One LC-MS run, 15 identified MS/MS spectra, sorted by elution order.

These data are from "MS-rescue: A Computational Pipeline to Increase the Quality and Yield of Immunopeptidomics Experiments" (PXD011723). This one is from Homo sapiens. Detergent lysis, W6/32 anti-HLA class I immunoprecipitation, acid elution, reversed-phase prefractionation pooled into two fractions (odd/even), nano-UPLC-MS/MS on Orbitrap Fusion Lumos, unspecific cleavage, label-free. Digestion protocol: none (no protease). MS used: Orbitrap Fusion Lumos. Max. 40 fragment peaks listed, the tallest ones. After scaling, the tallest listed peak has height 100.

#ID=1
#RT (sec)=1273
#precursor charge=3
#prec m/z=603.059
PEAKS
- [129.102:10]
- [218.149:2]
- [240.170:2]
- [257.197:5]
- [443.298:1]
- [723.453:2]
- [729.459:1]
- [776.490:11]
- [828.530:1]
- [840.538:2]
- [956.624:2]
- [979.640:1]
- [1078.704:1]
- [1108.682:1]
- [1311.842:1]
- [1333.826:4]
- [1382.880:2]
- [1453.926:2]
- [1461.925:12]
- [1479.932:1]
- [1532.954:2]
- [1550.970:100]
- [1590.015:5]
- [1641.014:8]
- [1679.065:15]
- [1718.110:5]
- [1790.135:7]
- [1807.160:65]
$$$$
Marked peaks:
218.149 → y2
443.298 → y4
729.459 → y7
828.530 → y8
956.624 → y9
1311.842 → y13
1382.880 → y14
1453.926 → y15
1550.970 → y16
1679.065 → y17
257.197 → b2
129.102 → b2(2+)
723.453 → b8
979.640 → b10
1078.704 → b11
1461.925 → b15
1590.015 → b16
1718.110 → b17
1532.954 → y16-H2O
240.170 → b2-NH3
1807.160 → p
Candidates, best first:
* KKPAAAGVKKVAKSPKKA (prob. 99%)
Source protein: Histone H1.5 (H1-5, P16401)
Taxon: Homo sapiens
Observed mass: 1806.155 Da

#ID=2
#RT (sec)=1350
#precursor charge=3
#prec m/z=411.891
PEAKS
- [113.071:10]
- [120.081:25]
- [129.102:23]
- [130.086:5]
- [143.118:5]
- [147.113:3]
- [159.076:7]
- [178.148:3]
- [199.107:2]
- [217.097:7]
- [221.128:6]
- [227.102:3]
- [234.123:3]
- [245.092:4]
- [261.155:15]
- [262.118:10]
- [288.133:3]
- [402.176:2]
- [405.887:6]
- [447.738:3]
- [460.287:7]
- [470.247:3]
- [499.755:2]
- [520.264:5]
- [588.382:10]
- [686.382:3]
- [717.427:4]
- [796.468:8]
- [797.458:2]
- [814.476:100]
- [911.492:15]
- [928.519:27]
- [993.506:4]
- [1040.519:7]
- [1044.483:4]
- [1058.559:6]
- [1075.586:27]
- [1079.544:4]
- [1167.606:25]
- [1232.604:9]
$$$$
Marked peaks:
147.113 → y1
460.287 → y4
588.382 → y5
717.427 → y6
814.476 → y7
928.519 → y8
1075.586 → y9
159.076 → b2
129.102 → y1-H2O
130.086 → y1-NH3
796.468 → y7-H2O
911.492 → y8-NH3
1058.559 → y9-NH3
288.133 → b3-H2O
402.176 → b4-H2O
405.887 → p-H2O(3+)
199.107 → internal PE-CO
227.102 → internal PE
234.123 → internal FN-CO
262.118 → internal FN
120.081 → immonium F
Candidates, best first:
* GTFNPEKGKQK (prob. 99%)
Source protein: Unconventional myosin-IXa (MYO9A, B2RTY4)
Taxon: Homo sapiens
Observed mass: 1232.651 Da

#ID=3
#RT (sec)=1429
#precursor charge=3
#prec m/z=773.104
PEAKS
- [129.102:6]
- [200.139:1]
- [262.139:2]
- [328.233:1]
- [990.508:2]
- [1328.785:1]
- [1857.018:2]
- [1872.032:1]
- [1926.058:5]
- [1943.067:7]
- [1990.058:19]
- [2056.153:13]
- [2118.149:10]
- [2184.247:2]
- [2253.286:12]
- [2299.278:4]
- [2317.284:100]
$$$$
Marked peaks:
262.139 → y2
990.508 → y10
1990.058 → y20
2118.149 → y21
200.139 → b2
328.233 → b3
1872.032 → b19
1943.067 → b20
2056.153 → b21
2184.247 → b22
1926.058 → b20-NH3
2317.284 → p
Candidates, best first:
* AKKPVM(+15.99)KGAKSGKGAVTSEALKD (prob. 90%)
Source protein: Large ribosomal subunit protein mL54 (MRPL54, Q6P161)
Taxon: Homo sapiens
Observed mass: 2316.290 Da

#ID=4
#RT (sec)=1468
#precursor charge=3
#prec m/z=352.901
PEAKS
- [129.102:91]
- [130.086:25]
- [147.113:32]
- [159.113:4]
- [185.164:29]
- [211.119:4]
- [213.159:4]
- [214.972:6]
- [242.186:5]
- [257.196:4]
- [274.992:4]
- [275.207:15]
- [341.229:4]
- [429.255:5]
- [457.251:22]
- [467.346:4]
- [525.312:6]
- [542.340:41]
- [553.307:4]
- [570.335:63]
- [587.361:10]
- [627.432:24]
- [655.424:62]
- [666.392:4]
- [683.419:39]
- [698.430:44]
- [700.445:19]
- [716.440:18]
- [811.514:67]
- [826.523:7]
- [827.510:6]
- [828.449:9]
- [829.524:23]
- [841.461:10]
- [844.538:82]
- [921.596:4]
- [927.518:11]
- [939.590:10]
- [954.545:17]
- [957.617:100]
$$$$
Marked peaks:
147.113 → y1
275.207 → y2
844.538 → y7
957.617 → y8
213.159 → b2
129.102 → y1-H2O
130.086 → y1-NH3
257.196 → y2-H2O
826.523 → y7-H2O
827.510 → y7-NH3
185.164 → a2
341.229 → internal LAR
457.251 → internal ARTQ
Candidates, best first:
* VLARTQIKK (prob. 98%)
Source protein: T-cell antigen CD7 (CD7, P09564)
Taxon: Homo sapiens
Observed mass: 1055.681 Da

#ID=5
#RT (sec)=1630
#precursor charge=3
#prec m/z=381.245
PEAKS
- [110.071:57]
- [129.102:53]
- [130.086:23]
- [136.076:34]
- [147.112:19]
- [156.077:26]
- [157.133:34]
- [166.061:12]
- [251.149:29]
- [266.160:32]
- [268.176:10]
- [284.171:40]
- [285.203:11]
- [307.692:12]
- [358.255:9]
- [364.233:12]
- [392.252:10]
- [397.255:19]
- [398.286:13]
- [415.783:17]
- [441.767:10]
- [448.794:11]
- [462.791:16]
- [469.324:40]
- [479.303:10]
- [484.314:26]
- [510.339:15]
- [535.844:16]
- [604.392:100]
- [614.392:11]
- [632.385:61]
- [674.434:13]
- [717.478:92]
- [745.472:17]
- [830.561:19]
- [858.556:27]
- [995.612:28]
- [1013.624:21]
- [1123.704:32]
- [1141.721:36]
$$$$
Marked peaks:
147.112 → y1
284.171 → y2
397.255 → y3
510.339 → y4
479.303 → y7(2+)
535.844 → y8(2+)
469.324 → b4
632.385 → b5
745.472 → b6
858.556 → b7
995.612 → b8
129.102 → y1-H2O
130.086 → y1-NH3
266.160 → y2-H2O
307.692 → b5-H2O(2+)
364.233 → b6-H2O(2+)
157.133 → a2
604.392 → a5
717.478 → a6
830.561 → a7
1141.721 → p
251.149 → internal IH
285.203 → internal RK
398.286 → internal IRK
110.071 → immonium H
136.076 → immonium Y
Candidates, best first:
* AIRKYIIHK (prob. 99%)
Source protein: Heterochromatin protein 1-binding protein 3 (HP1BP3, Q5SSJ5)
Taxon: Homo sapiens
Observed mass: 1140.713 Da

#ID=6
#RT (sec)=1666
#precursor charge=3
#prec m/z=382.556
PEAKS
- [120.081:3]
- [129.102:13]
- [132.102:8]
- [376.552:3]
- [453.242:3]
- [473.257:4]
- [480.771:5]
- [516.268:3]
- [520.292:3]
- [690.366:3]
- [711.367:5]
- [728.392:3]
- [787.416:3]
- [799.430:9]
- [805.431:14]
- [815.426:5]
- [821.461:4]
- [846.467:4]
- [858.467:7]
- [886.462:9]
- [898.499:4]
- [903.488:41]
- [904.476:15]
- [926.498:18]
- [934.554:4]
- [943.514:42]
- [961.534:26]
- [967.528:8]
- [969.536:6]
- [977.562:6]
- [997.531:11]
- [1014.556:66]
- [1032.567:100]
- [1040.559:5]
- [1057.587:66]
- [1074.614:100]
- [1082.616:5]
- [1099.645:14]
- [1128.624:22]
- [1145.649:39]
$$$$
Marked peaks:
132.102 → y1
821.461 → y7
977.562 → y8
1074.614 → y9
799.430 → b7
886.462 → b8
1014.556 → b9
480.771 → y8-NH3(2+)
1057.587 → y9-NH3
997.531 → b9-NH3
858.467 → a8
376.552 → p-H2O(3+)
1145.649 → p
728.392 → internal PRNGFR
120.081 → immonium F
Candidates, best first:
* APRNGFRSKL (prob. 99%)
Source protein: Protein Jumonji (JARID2, Q92833)
Taxon: Homo sapiens
Observed mass: 1144.646 Da

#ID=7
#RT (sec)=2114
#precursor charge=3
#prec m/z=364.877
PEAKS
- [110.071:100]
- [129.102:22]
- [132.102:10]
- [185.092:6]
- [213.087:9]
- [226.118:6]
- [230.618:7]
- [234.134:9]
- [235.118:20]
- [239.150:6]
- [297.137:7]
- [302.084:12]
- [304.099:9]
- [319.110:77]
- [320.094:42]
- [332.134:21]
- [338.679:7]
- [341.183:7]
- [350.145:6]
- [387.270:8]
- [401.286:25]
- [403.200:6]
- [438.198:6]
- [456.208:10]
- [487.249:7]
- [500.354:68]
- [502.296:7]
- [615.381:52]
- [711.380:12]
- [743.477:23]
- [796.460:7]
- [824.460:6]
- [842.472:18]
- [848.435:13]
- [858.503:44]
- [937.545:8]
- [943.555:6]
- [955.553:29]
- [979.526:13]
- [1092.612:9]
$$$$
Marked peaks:
132.102 → y1
401.286 → y3
500.354 → y4
615.381 → y5
743.477 → y6
858.503 → y7
955.553 → y8
235.118 → b2
350.145 → b3
297.137 → b5(2+)
848.435 → b7
937.545 → y8-H2O
332.134 → b3-H2O
230.618 → b4-H2O(2+)
1092.612 → p
185.092 → internal PD-CO
213.087 → internal PD
341.183 → internal PDK
456.208 → internal PDKD
711.380 → internal PDKDVR
110.071 → immonium H
Candidates, best first:
* HPDKDVRLL (prob. 99%)
Source protein: Sister chromatid cohesion protein PDS5 homolog B (PDS5B, Q9NTI5)
Taxon: Homo sapiens
Observed mass: 1091.609 Da

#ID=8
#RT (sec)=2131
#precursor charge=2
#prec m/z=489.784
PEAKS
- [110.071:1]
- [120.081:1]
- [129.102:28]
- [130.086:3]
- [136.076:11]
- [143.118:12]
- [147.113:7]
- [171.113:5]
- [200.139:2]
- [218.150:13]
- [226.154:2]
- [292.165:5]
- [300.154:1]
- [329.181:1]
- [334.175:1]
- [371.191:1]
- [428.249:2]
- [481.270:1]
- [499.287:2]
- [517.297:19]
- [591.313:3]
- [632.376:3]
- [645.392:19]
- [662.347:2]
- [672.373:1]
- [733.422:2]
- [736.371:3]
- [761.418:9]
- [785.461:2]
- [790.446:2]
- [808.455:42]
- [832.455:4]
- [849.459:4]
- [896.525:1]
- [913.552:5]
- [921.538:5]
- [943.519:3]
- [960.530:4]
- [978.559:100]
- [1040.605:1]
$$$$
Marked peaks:
147.113 → y1
218.150 → y2
517.297 → y5
645.392 → y6
808.455 → y7
921.538 → y8
171.113 → b2
334.175 → b3
632.376 → b6
761.418 → b7
832.455 → b8
129.102 → y1-H2O
130.086 → y1-NH3
200.139 → y2-H2O
329.181 → y3-H2O
499.287 → y5-H2O
790.446 → y7-H2O
143.118 → a2
733.422 → a7
481.270 → p-NH3(2+)
978.559 → p
292.165 → internal YK
300.154 → internal GLE
371.191 → internal GLEA
428.249 → internal KGLE
136.076 → immonium Y
Candidates, best first:
* GLYKGLEAK (prob. 99%)
Source protein: Peroxisomal membrane protein PMP34 (SLC25A17, O43808)
Taxon: Homo sapiens
Observed mass: 977.553 Da

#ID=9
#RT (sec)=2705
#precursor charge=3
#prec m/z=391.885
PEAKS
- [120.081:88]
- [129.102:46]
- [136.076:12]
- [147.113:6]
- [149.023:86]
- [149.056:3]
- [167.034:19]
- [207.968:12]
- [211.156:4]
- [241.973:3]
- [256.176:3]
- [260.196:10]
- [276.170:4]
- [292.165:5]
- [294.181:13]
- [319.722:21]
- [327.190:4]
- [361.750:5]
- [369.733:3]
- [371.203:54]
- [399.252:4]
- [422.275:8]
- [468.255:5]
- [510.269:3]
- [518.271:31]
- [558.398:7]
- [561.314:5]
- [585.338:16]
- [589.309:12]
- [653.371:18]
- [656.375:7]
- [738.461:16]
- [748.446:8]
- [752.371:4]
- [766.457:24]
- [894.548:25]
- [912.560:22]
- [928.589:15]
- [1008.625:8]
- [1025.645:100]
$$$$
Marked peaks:
147.113 → y1
294.181 → y2
422.275 → y3
585.338 → y4
656.375 → y5
256.176 → b2
371.203 → b3
518.271 → b4
589.309 → b5
752.371 → b6
129.102 → y1-H2O
276.170 → y2-H2O
120.081 → b2-NH3(2+)
561.314 → a5
510.269 → internal FAYK
136.076 → immonium Y
Candidates, best first:
* RVDFAYKFK (prob. 99%)
Source protein: Polyhomeotic-like protein 2 (PHC2, Q8IXK0)
Taxon: Homo sapiens
Observed mass: 1172.633 Da

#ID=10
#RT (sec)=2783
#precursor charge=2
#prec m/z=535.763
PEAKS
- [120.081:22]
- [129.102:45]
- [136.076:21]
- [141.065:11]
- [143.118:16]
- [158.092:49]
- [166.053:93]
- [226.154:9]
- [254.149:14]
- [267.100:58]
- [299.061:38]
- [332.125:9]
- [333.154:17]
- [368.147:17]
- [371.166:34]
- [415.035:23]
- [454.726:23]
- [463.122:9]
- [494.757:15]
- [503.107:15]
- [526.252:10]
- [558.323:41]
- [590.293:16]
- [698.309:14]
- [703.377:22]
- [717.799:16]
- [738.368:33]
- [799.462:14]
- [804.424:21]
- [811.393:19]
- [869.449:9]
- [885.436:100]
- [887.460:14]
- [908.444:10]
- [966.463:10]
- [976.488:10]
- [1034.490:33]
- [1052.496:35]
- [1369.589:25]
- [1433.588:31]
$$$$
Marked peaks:
166.053 → y1
267.100 → y2
368.147 → y3
738.368 → y6
885.436 → y7
333.154 → b3
590.293 → b5
703.377 → b6
804.424 → b7
887.460 → b8-H2O
158.092 → a2
120.081 → immonium F
Candidates, best first:
* NAFKEITTM(+15.99) (prob. 99%)
Source protein: Transcription initiation factor IIB (GTF2B, Q00403)
Taxon: Homo sapiens
Observed mass: 1069.511 Da

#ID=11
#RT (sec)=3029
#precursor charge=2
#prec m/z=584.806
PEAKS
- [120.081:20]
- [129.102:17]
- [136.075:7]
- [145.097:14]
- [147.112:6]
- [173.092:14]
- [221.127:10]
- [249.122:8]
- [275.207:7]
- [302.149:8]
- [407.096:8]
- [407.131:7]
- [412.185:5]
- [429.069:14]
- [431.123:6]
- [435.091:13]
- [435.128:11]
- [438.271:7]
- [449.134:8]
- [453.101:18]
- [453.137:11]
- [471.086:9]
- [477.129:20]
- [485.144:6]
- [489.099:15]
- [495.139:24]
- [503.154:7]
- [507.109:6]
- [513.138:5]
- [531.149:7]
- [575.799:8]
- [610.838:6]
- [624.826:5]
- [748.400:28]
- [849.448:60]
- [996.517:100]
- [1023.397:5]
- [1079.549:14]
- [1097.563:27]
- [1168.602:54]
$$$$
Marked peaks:
147.112 → y1
275.207 → y2
438.271 → y3
748.400 → y5
849.448 → y6
996.517 → y7
1097.563 → y8
173.092 → b2
129.102 → y1-H2O
1079.549 → y8-H2O
302.149 → b3-H2O
145.097 → a2
575.799 → p-H2O(2+)
1168.602 → p
221.127 → internal TF-CO
249.122 → internal TF
412.185 → internal FTY
120.081 → immonium F
136.075 → immonium Y
Candidates, best first:
* ATFTYFYKK (prob. 99%)
Source protein: Squalene monooxygenase (SQLE, Q14534)
Taxon: Homo sapiens
Observed mass: 1167.597 Da

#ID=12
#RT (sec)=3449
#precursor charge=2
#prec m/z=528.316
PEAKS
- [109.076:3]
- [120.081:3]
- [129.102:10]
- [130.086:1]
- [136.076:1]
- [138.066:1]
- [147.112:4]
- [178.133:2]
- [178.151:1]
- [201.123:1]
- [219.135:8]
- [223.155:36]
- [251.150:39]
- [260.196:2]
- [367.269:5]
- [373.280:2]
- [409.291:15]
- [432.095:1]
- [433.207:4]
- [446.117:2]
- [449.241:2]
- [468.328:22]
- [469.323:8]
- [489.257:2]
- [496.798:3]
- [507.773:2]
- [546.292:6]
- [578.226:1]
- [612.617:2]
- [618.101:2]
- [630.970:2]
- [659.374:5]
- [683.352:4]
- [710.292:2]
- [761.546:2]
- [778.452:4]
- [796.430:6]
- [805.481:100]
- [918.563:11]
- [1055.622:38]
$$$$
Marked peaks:
260.196 → y2
373.280 → y3
805.481 → y7
918.563 → y8
251.150 → b2
683.352 → b6
796.430 → b7
223.155 → a2
1055.622 → p
433.207 → internal FDVA
120.081 → immonium F
Candidates, best first:
* HLFDVALKL (prob. 90%)
Source protein: Cilia- and flagella-associated protein 54 (CFAP54, Q96N23)
Taxon: Homo sapiens
Observed mass: 1054.617 Da

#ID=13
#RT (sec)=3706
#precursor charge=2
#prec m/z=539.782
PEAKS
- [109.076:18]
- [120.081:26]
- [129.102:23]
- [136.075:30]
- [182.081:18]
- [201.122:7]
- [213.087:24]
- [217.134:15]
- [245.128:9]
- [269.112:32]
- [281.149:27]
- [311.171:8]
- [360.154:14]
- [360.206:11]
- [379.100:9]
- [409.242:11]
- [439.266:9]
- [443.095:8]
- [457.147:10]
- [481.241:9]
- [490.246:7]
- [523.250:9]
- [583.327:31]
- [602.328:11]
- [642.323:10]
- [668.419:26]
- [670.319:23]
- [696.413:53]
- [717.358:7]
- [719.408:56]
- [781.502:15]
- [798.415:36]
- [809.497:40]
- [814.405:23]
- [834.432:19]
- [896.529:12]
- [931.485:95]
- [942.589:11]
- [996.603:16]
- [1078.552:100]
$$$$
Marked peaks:
281.149 → y2
409.242 → y3
719.408 → y6
360.206 → y6(2+)
834.432 → y7
931.485 → y8
245.128 → b2
360.154 → b3
670.319 → b6
798.415 → b7
481.241 → b8(2+)
217.134 → a2
642.323 → a6
1078.552 → p
213.087 → internal PD
311.171 → internal PNV
439.266 → internal PNVK
523.250 → internal PDPNV
602.328 → internal PNVKY
120.081 → immonium F
136.075 → immonium Y
Candidates, best first:
* FPDPNVKYV (prob. 99%)
Source protein: Upstream stimulatory factor 1 (USF1, P22415)
Taxon: Homo sapiens
Observed mass: 1077.549 Da

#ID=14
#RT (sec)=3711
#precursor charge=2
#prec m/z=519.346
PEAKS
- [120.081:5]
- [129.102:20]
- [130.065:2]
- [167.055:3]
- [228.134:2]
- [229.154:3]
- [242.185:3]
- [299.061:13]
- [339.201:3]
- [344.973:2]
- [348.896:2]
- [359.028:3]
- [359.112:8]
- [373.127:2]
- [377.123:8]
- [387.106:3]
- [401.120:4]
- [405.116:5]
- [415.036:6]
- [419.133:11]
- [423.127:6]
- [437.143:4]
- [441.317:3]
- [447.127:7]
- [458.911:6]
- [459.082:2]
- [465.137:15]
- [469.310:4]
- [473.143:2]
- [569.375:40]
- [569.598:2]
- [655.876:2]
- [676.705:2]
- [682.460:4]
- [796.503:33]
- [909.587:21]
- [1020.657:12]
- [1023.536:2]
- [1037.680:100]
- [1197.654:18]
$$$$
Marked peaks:
569.375 → y5
682.460 → y6
796.503 → y7
909.587 → y8
242.185 → b2
469.310 → b4
339.201 → b3-NH3
441.317 → a4
1037.680 → p
Candidates, best first:
* KLNIPAILR (prob. 95%)
Source protein: PHD finger protein 14 (PHF14, O94880)
Taxon: Homo sapiens
Observed mass: 1036.677 Da

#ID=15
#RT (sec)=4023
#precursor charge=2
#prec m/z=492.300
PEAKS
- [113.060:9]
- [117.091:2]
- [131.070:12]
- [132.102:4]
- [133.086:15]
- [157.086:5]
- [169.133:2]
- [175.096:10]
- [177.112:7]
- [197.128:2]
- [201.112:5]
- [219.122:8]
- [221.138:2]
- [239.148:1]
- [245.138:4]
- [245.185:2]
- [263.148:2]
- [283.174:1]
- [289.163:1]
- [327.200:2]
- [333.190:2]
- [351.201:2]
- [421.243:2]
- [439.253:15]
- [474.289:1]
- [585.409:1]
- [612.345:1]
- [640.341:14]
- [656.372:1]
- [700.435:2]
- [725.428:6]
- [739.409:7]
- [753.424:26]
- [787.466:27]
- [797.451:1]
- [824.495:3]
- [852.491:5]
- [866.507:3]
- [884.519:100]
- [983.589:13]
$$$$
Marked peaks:
132.102 → y1
245.185 → y2
787.466 → y6
884.519 → y7
197.128 → b2
640.341 → b5
739.409 → b6
852.491 → b7
866.507 → y7-H2O
169.133 → a2
612.345 → a5
824.495 → a7
983.589 → p
753.424 → internal PWKEVL
Candidates, best first:
* VPWKEVLL (prob. 85%)
* VPAC(+57.02)IVVLI (prob. 5%)
The evidence is split between these peptides.
Observed mass: 982.585 Da